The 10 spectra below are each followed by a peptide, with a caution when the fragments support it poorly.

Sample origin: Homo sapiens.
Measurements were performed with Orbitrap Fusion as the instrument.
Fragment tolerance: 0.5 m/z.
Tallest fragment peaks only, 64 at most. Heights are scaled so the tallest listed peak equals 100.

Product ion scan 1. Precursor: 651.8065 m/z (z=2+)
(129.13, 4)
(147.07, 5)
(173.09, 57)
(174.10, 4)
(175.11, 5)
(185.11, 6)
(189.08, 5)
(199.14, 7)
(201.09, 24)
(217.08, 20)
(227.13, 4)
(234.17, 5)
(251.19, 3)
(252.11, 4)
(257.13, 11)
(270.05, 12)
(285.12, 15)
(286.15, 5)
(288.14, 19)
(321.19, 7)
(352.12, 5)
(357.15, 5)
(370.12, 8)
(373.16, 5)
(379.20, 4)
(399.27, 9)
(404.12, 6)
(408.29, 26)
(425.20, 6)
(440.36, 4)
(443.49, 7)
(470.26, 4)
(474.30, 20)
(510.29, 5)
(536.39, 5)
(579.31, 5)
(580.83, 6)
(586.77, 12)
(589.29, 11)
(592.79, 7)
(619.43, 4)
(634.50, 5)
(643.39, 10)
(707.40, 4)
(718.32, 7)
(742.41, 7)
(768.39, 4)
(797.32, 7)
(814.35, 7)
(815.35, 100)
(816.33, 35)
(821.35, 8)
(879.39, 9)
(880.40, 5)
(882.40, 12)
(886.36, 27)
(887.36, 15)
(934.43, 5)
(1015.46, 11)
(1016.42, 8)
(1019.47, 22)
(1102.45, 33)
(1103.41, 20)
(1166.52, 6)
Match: SLSEAPEDTSTR[Label:13C(6)15N(4)] (0.99)
Share of listed intensity explained: 61%; Backbone bonds with an ion: 10 of 11; Protein: Eukaryotic translation initiation factor 2D (EIF2D, P41214)
Assigned peaks:
* 173.09 = a2
* 185.11 = y1
* 201.09 = b2
* 270.05 = b3-H2O
* 286.15 = y2
* 288.14 = b3
* 373.16 = y3
* 399.27 = y7-H2O++ or b4-H2O
* 408.29 = y7++
* 470.26 = b5-H2O
* 474.30 = y4
* 589.29 = y5
* 718.32 = y6
* 797.32 = y7-H2O
* 815.35 = y7
* 816.33 = y7 isotope
* 886.36 = y8
* 887.36 = y8 isotope
* 1015.46 = y9
* 1016.42 = y9 isotope
* 1102.45 = y10
* 1103.41 = y10 isotope

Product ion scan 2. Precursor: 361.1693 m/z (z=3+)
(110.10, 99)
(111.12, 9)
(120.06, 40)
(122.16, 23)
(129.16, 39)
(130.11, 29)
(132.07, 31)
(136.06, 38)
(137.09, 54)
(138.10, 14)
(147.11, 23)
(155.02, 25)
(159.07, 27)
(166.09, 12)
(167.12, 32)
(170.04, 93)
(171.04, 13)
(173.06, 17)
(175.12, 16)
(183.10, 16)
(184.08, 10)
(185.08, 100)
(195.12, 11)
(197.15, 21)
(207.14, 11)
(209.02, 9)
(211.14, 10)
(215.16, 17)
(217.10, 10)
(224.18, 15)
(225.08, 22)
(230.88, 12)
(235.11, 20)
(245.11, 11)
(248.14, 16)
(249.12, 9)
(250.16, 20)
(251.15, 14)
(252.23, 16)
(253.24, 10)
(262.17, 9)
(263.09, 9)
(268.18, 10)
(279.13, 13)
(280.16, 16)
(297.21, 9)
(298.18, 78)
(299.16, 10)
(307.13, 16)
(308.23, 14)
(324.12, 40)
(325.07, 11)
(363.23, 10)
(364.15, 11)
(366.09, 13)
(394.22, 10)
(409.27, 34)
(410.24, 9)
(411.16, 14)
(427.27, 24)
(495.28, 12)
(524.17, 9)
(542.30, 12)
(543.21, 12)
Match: WHSEDEIR[Label:13C(6)15N(4)] (0.99)
Share of listed intensity explained: 30%; Backbone bonds with an ion: 6 of 7; Protein: Nuclear RNA export factor 2 (NXF2, Q9GZY0)
Assigned peaks:
* 110.10 = immonium H
* 159.07 = immonium W
* 167.12 = y1-H2O
* 185.08 = y1
* 298.18 = y2
* 324.12 = b2
* 411.16 = b3
* 427.27 = y3
* 542.30 = y4

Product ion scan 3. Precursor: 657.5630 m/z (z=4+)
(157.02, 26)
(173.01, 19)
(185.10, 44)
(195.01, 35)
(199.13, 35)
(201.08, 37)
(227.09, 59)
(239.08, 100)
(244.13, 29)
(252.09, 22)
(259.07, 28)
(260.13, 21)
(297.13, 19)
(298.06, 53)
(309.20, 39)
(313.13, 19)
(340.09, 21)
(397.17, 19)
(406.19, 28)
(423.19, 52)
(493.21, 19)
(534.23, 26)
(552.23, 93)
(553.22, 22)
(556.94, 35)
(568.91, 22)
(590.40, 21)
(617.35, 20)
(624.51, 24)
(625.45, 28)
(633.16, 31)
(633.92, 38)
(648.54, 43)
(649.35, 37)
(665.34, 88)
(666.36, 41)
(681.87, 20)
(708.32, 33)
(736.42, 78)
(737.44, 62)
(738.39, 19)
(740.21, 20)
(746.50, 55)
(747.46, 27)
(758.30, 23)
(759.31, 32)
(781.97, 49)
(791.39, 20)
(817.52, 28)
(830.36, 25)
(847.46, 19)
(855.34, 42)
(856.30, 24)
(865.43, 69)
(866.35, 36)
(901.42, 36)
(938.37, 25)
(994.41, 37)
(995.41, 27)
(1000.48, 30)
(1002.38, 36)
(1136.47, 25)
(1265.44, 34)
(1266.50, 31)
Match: THTDSSEK[Label:13C(6)15N(2)]ELEPEAAEEALENGPK[Label:13C(6)15N(2)] (0.99)
Share of listed intensity explained: 50%; Backbone bonds with an ion: 13 of 23; Protein: Golgi resident protein GCP60 (ACBD3, Q9H3P7)
Assigned peaks:
* 239.08 = b2
* 252.09 = y2
* 309.20 = y3
* 340.09 = b3
* 406.19 = y4-NH3
* 423.19 = y4
* 534.23 = y5-H2O
* 552.23 = y5
* 553.22 = y5 isotope
* 568.91 = b10++ or y11++
* 633.16 = y12++ or b11++
* 665.34 = y6
* 666.36 = y6 isotope
* 681.87 = y13++ or b12++
* 736.42 = y7
* 740.21 = b7-H2O
* 746.50 = y14++ or b13++
* 758.30 = b7
* 781.97 = b14++
* 817.52 = b15++
* 847.46 = y8-H2O
* 865.43 = y8
* 866.35 = y8 isotope
* 994.41 = y9
* 995.41 = y9 isotope
* 1000.48 = y18++
* 1136.47 = b10 or y11
* 1265.44 = y12 or b11

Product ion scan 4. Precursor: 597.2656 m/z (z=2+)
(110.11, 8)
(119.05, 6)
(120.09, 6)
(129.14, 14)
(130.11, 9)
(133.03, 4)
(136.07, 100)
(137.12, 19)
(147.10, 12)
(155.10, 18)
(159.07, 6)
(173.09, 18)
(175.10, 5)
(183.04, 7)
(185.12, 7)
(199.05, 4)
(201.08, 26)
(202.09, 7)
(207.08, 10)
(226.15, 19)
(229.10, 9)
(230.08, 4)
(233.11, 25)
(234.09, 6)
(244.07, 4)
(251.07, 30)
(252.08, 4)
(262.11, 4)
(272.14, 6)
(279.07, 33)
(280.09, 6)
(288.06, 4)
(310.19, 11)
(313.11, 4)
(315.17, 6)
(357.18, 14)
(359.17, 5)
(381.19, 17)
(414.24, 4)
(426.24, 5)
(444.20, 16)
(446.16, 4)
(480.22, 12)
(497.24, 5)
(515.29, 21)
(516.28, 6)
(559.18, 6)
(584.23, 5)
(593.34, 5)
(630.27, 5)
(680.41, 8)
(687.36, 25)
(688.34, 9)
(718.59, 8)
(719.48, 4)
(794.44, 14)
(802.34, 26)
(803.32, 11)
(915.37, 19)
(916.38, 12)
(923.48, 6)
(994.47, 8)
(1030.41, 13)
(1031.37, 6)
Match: YDLDGDASMAK[Label:13C(6)15N(2)] (0.99)
Share of listed intensity explained: 38%; Backbone bonds with an ion: 10 of 10; Protein: Serine/threonine-protein kinase TBK1 (TBK1, Q9UHD2)
Assigned peaks:
* 155.10 = y1
* 226.15 = y2
* 251.07 = a2
* 279.07 = b2
* 357.18 = y3
* 426.24 = y4-H2O
* 444.20 = y4
* 497.24 = y5-H2O
* 515.29 = y5
* 516.28 = y5 isotope
* 630.27 = y6
* 687.36 = y7
* 688.34 = y7 isotope
* 802.34 = y8
* 803.32 = y8 isotope
* 915.37 = y9
* 916.38 = y9 isotope
* 1030.41 = y10
* 1031.37 = y10 isotope

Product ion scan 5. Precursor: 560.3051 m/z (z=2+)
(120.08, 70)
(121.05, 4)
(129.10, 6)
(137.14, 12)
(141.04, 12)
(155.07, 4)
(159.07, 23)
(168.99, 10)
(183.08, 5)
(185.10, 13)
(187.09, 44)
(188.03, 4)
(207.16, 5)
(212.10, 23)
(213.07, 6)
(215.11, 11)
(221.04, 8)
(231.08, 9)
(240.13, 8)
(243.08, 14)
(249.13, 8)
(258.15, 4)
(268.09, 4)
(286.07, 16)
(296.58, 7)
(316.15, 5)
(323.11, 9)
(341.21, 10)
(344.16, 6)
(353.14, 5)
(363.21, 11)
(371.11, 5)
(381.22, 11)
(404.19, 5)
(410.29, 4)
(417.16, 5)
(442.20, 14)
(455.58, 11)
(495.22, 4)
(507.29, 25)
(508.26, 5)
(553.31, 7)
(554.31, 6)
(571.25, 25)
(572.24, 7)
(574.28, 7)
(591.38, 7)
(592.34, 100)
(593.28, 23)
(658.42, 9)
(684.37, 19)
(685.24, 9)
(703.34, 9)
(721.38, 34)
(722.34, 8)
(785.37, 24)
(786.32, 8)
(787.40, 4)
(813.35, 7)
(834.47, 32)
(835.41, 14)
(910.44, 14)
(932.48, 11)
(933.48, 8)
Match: EGVLEPNPVR[Label:13C(6)15N(4)] (0.99)
Share of listed intensity explained: 41%; Backbone bonds with an ion: 6 of 9; Protein: Coiled-coil domain-containing protein 9 (CCDC9, Q9Y3X0)
Assigned peaks:
* 159.07 = a2
* 168.99 = b2-H2O
* 185.10 = y1
* 187.09 = b2
* 258.15 = a3
* 268.09 = b3-H2O
* 286.07 = b3
* 363.21 = y3-H2O
* 381.22 = y3 or b4-H2O
* 495.22 = y4
* 592.34 = y5
* 593.28 = y5 isotope
* 703.34 = y6-H2O
* 721.38 = y6
* 834.47 = y7
* 835.41 = y7 isotope

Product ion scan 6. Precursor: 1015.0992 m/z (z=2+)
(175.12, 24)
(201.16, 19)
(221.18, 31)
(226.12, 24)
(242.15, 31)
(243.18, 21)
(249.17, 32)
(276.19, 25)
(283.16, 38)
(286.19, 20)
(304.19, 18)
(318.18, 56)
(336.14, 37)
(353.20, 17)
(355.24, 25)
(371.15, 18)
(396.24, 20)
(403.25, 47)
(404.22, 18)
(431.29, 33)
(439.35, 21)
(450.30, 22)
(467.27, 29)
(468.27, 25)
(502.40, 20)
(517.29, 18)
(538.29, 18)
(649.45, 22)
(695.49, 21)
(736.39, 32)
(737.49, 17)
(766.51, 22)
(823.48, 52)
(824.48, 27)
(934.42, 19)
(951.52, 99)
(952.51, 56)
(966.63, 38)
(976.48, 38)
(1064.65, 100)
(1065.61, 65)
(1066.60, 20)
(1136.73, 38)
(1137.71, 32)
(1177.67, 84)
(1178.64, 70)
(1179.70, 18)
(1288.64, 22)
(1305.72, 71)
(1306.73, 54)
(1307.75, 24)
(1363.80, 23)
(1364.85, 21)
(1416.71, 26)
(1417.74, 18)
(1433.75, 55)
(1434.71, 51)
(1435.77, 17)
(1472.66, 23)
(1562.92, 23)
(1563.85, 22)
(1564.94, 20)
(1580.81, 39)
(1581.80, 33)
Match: unidentified

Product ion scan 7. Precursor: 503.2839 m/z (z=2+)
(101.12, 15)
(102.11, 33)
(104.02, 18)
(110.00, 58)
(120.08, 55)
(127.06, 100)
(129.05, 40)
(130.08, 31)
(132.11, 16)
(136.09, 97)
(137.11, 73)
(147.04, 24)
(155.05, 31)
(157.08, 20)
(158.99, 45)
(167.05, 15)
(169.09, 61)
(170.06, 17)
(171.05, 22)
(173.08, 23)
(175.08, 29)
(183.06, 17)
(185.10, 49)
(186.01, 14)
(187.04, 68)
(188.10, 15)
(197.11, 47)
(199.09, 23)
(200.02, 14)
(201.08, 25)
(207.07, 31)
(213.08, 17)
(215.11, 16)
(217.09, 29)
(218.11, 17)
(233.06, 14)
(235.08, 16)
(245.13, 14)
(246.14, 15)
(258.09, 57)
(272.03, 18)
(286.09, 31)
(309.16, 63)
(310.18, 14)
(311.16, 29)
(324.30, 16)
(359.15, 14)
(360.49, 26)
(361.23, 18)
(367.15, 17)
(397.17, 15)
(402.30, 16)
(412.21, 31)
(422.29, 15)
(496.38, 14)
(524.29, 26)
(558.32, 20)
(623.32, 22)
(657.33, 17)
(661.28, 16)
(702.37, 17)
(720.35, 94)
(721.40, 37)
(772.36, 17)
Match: VWPVNTPGK[Label:13C(6)15N(2)] (0.98)
Share of listed intensity explained: 22%; Backbone bonds with an ion: 5 of 8; Protein: CWF19-like protein 2 (CWF19L2, Q2TBE0)
Assigned peaks:
* 155.05 = y1
* 158.99 = immonium W
* 258.09 = a2
* 286.09 = b2
* 309.16 = y3
* 524.29 = y5
* 623.32 = y6
* 702.37 = y7-H2O
* 720.35 = y7
* 721.40 = y7 isotope

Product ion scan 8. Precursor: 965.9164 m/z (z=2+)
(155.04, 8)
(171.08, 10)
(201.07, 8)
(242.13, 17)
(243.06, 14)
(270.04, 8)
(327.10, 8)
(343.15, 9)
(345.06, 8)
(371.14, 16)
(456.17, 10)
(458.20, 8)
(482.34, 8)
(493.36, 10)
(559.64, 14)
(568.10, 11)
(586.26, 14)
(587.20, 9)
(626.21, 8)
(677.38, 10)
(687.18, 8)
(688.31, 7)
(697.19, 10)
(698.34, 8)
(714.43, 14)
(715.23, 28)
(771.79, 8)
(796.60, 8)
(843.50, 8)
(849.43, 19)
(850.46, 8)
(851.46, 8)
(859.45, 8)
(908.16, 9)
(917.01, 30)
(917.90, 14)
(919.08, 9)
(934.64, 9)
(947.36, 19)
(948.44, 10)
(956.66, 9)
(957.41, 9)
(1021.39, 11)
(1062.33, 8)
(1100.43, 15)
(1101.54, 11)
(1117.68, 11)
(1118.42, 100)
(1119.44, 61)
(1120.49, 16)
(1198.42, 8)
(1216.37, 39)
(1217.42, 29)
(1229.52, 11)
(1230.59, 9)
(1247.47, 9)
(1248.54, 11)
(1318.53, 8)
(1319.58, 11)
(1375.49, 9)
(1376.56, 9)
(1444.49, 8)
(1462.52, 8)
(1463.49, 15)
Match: AGLESGAEPGDGDS[Phospho]DTTK[Label:13C(6)15N(2)]K[Label:13C(6)15N(2)] (0.95)
Share of listed intensity explained: 59%; Backbone bonds with an ion: 10 of 18; Protein: H/ACA ribonucleoprotein complex subunit DKC1 (DKC1, O60832)
Assigned peaks:
* 155.04 = y1
* 242.13 = b3
* 343.15 = a4
* 371.14 = b4
* 458.20 = b5
* 493.36 = y4
* 586.26 = b7
* 677.38 = y6-H3PO4
* 687.18 = a8
* 697.19 = b8-H2O
* 715.23 = b8
* 849.43 = y8-H3PO4
* 850.46 = y8-H3PO4 isotope
* 851.46 = b10-H2O
* 917.01 = precursor-H3PO4++
* 947.36 = y8
* 948.44 = y8 isotope
* 1021.39 = y10-H3PO4
* 1062.33 = y9
* 1118.42 = y11-H3PO4
* 1119.44 = y10
* 1120.49 = y10 isotope
* 1198.42 = y11-H2O
* 1216.37 = y11
* 1217.42 = y11 isotope
* 1247.47 = y12-H3PO4
* 1318.53 = y13-H3PO4

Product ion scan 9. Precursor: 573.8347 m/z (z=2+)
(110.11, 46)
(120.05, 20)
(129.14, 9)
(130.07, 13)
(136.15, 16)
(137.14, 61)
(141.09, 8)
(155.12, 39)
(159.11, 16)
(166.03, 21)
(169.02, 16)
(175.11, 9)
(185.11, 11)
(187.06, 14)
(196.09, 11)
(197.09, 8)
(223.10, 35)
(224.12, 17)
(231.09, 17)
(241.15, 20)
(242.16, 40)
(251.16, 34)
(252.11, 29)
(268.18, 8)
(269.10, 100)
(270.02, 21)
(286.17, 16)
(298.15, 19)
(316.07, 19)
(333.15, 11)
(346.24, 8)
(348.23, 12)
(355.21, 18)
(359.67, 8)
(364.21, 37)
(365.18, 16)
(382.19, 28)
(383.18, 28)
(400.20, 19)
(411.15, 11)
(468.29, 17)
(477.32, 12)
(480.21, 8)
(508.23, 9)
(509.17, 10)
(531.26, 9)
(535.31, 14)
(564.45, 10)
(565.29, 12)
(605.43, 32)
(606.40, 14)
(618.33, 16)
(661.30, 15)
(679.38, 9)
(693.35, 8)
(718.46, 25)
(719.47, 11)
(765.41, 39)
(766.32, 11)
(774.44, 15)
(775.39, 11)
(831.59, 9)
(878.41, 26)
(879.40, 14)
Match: EGEIIHLISK[Label:13C(6)15N(2)] (0.99)
Share of listed intensity explained: 36%; Backbone bonds with an ion: 8 of 9; Protein: CD2-associated protein (CD2AP, Q9Y5K6)
Assigned peaks:
* 110.11 = immonium H
* 137.14 = y1-H2O
* 155.12 = y1
* 159.11 = a2
* 169.02 = b2-H2O
* 187.06 = b2
* 242.16 = y2
* 298.15 = b3-H2O
* 316.07 = b3
* 355.21 = y3
* 411.15 = b4-H2O
* 468.29 = y4
* 605.43 = y5
* 606.40 = y5 isotope
* 661.30 = b6-H2O
* 679.38 = b6
* 718.46 = y6
* 719.47 = y6 isotope
* 774.44 = b7-H2O
* 831.59 = y7

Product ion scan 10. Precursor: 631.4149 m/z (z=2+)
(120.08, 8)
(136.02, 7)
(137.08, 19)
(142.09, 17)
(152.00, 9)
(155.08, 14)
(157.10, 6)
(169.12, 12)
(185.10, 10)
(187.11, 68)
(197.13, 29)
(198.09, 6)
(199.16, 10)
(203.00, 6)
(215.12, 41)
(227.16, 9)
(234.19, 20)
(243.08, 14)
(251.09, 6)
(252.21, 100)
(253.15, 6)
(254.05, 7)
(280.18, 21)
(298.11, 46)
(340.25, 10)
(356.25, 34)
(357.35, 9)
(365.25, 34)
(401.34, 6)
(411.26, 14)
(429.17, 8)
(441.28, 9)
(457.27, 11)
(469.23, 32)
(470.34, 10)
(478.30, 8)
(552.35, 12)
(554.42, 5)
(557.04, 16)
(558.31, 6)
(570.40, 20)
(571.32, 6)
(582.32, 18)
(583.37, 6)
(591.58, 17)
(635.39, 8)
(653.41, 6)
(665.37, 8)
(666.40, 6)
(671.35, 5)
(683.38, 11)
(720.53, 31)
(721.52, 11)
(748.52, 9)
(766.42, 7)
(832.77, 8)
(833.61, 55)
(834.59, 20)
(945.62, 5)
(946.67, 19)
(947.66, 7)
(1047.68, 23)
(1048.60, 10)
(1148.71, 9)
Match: LTTLIELLLPK[Label:13C(6)15N(2)] (0.99)
Share of listed intensity explained: 60%; Backbone bonds with an ion: 10 of 10; Protein: Signal transducer and activator of transcription 2 (STAT2, P52630)
Assigned peaks:
* 137.08 = y1-H2O
* 155.08 = y1
* 187.11 = a2
* 197.13 = b2-H2O
* 215.12 = b2
* 234.19 = y2-H2O
* 252.21 = y2
* 298.11 = b3-H2O
* 365.25 = y3
* 401.34 = a4
* 411.26 = b4-H2O
* 429.17 = b4
* 478.30 = y4
* 591.58 = y5
* 653.41 = b6-H2O
* 671.35 = b6
* 720.53 = y6
* 721.52 = y6 isotope
* 766.42 = b7-H2O
* 833.61 = y7
* 834.59 = y7 isotope
* 946.67 = y8
* 947.66 = y8 isotope
* 1047.68 = y9
* 1048.60 = y9 isotope
* 1148.71 = y10